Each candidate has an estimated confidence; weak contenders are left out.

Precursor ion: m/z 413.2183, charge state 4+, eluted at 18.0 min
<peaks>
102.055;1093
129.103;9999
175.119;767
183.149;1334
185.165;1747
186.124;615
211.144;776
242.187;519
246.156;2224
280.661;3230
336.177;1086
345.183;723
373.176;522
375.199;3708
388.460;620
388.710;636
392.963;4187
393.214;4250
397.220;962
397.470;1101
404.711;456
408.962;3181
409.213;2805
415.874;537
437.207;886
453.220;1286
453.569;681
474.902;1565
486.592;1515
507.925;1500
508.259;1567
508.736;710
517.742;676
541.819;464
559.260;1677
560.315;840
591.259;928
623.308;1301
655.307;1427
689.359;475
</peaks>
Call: KVIKM[+15.9949]ESEEGKEAR - 0.99
Mods: oxidation on M5; Precursor mass error: -0.8 ppm; Explained intensity: 58%; Protein match: Protein PML (PML, P29590)
Identified fragments: imm. E 102.055, y(1) 175.119, internal GK 186.124, b(2)-NH3 211.144, internal IK 242.187, y(2) 246.156, y(5)^2 280.661, y(6)-H2O^2 336.177, y(6)^2 345.183, y(3) 375.199, precursor-CH4SO^4 397.220, precursor-CH4SO^4+i 397.470, precursor-NH3^4 408.962, precursor-NH3^4+i 409.213, y(11)^3 437.207, y(8)^2 453.220, y(12)^3 474.902, y(13)^3 507.925, y(13)^3+i 508.259, y(9)-H2O^2 508.736, y(9)^2 517.742, y(10)-CH4SO^2 559.260, y(5) 560.315, y(10)^2 591.259, y(11)-CH4SO^2 623.308, y(11)^2 655.307, y(6) 689.359

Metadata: This one is from Homo sapiens. The sample: strain: K562; material: nuclear fraction; extract: total protein; method: nanoLC-MS/MS Q Exactive Plus, data-dependent. Enzyme: trypsin. Frag. method: HCD.